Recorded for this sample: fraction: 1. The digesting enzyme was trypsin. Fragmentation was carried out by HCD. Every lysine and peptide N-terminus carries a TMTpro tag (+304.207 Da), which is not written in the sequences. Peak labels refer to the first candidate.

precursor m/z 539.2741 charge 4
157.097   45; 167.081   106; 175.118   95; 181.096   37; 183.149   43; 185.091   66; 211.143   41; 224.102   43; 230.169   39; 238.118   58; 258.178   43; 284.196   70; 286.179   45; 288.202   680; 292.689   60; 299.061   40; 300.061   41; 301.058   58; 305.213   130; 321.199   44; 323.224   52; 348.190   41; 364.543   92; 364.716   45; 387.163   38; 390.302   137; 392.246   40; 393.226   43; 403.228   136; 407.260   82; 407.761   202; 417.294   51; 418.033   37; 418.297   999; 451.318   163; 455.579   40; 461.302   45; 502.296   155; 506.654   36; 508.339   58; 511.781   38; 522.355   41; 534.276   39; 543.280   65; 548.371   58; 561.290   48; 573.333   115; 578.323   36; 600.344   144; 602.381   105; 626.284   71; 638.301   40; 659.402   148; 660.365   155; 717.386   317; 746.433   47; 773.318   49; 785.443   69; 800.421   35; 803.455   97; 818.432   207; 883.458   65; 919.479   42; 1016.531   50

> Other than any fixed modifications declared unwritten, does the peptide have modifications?
Yes. Modification(s): phosphorylation on S9.

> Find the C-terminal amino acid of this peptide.
Arginine, written R.

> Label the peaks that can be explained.
y1 +R = 175.12, y2 +I = 288.20, y3 +D = 403.23, y4 +V = 502.30, y5 +A = 573.33, y6 +S = 660.37, y7 +G = 717.39, y8 +T = 818.43, y9 +T = 919.48, y10 +P = 1016.53, b1 +L = 418.30, b3 +PS = 602.38, b4 +G = 659.40, b5 +S = 746.43, b6 +G = 803.46, y8-H2O = 800.42, y11-H3PO4++ = 543.28, b6-H2O = 785.44, a1 = 390.30, int. PS-CO = 157.10, int. PS-H2O = 167.08, int. PS = 185.09, cleaved tag = 305.21

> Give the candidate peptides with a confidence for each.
{"LPSGSGPAS(+79.97)PTTGSAVDIR": "98%"}

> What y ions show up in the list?
y1, y2, y3, y4, y5, y6, y7, y8, y9 and y10.

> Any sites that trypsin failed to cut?
None.